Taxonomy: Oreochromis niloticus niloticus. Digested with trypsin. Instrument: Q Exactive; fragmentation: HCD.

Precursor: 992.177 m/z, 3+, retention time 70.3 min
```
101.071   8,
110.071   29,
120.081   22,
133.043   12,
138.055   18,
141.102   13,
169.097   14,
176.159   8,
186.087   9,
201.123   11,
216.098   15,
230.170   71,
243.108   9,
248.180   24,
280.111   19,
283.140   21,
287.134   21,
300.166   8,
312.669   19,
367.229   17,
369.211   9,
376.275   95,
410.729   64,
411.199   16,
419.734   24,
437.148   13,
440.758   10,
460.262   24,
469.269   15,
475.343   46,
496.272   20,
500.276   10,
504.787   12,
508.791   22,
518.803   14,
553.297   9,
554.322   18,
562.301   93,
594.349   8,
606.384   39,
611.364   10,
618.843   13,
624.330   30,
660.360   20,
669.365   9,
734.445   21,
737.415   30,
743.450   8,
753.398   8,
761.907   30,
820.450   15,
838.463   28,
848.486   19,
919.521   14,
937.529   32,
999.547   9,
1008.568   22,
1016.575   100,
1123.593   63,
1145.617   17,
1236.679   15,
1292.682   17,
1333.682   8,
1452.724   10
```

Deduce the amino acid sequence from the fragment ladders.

Neutral mass 2973.509 Da (precursor m/z 992.177, 3+).

y ions, from the C-terminus, starting at water plus a proton (19.018):
y1 376.275: +357.257 = K(+229.16)
y2 475.343: +99.068 = V
y3 606.384: +131.041 = M
y4 734.445: +128.061 = Q
y5 848.486: +114.041 = N
y6 919.521: +71.035 = A
y7 1016.575: +97.054 = P
y8 1145.617: +129.042 = E
y9 1292.682: +147.065 = F
y10 1452.724: +160.042 = C(+57.02)
Gap from the last y ion to MH+: 1521.79 = unidentified residues

Beginning at a proton (1.007), read the b ions from the N-terminus:
b1 367.229: +366.222 = H with the terminal +229.16
b2 496.272: +129.043 = E
b3 624.330: +128.058 = Q
b4 737.415: +113.085 = L/I
b5 838.463: +101.048 = T
b6 937.529: +99.066 = V
b7 1008.568: +71.039 = A
b8 1123.593: +115.025 = D
b9 1236.679: +113.086 = L/I

Across the two ladders, b 1236.679 to the complement of y 1452.724: 286.12 = unidentified residues

So far the sequence reads (tmt)-HEQLTVADL{286.12}C(cam)FEPANQMVK(tmt), with masses in place of the unread parts. Each L may be isoleucine.

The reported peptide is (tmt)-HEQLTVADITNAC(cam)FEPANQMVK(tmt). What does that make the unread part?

Gap 286.12 -> TNA (286.128)
Whole peptide: calculated 2973.509 Da, measured 2973.509.

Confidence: secure
Interpreted peaks:
imm Q	101.071
imm H	110.071
imm F	120.081
imm C(cam)	133.043
internal PA-CO	141.102
internal PA	169.097
internal NA	186.087
internal TV	201.123
internal TN	216.098
intact tag	230.170
internal NQ	243.108
internal PAN	283.140
internal TNA	287.134
b3 2+	312.669
b1	367.229
b4 2+	369.211
y1	376.275
b5-H2O 2+	410.729
internal PANQ	411.199
b5 2+	419.734
internal C(cam)FE	437.148
y6 2+	460.262
b6 2+	469.269
y2	475.343
b2	496.272
y7-NH3 2+	500.276
b7 2+	504.787
y7 2+	508.791
b8-H2O 2+	553.297
b8 2+	562.301
y3	606.384
b9 2+	618.843
b3	624.330
b10-H2O 2+	660.360
b10 2+	669.365
y4	734.445
b4	737.415
b12-NH3 2+	753.398
b12 2+	761.907
b5-H2O	820.450
b5	838.463
y5	848.486
y6	919.521
b6	937.529
y7-NH3	999.547
b7	1008.568
y7	1016.575
b8	1123.593
y8	1145.617
b9	1236.679
y9	1292.682
y10	1452.724